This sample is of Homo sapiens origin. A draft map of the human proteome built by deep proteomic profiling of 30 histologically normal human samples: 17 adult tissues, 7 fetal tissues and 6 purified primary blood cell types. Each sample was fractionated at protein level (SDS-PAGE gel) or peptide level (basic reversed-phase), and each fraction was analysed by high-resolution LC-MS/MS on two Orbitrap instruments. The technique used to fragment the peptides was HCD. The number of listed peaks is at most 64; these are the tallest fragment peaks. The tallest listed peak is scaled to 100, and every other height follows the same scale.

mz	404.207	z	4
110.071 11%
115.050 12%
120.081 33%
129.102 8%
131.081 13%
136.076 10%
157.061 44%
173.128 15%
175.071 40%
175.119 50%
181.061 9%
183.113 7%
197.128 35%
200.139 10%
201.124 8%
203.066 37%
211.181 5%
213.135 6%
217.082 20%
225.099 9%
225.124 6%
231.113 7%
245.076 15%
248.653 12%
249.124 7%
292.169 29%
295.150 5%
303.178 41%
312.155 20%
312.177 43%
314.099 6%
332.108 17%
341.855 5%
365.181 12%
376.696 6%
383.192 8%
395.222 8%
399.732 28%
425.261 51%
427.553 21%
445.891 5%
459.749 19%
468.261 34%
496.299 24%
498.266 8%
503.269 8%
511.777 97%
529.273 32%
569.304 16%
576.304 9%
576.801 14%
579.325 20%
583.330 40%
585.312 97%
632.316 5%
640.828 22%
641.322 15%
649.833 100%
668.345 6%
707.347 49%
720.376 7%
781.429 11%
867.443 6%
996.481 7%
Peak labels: y1 +R = 175.119, y2 +Q = 303.178, y4 +PE = 529.273, y6(2+) +LR = 399.732, y7(2+) +H = 468.261, y8(2+) +S = 511.777, y9(2+) +F = 585.312, y10(2+) +E = 649.833, y11(2+) +D = 707.347, b2 +LS = 201.124, y5-17 = 668.345, y6-17 = 781.429, y7-17(2+) = 459.749, y8-17(2+) = 503.269, y9-18(2+) = 576.304, y9-17(2+) = 576.801, y10-18(2+) = 640.828, y10-17(2+) = 641.322, b2-18 = 183.113, a2 = 173.128, int SD-28 = 175.071, int SD = 203.066, int DE-28 = 217.082, int SH = 225.099, int DE = 245.076, int SDE-18 = 314.099, int SDE = 332.108, imm H = 110.071, imm F = 120.081
Rank 1: LSDEFSHLRPEQR (prob. 99%)
Modifications: none
Chemical formula: C69H108N22O23
Calculated mass: 1612.7958 Da
Cleavages seen: 9 of 12
Taxon: Homo sapiens